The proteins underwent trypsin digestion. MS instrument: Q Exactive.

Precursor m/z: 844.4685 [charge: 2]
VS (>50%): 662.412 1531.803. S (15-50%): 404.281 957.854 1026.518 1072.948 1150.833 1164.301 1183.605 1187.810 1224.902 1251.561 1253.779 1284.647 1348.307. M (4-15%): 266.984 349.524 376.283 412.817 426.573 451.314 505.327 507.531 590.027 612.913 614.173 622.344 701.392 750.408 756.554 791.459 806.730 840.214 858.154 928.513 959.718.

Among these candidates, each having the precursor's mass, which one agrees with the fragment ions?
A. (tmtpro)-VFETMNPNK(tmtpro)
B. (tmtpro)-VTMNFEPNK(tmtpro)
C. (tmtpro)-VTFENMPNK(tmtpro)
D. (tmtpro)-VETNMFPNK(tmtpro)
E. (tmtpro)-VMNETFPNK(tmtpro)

B.

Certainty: 99%
Explained peaks: a1 (376.283) | b1 (404.281) | y1 (451.314) | b2 (505.327) | y3 (662.412) | b4 (750.408) | y4 (791.459) | b6 (1026.518) | y7 (1183.605) | y8 (1284.647)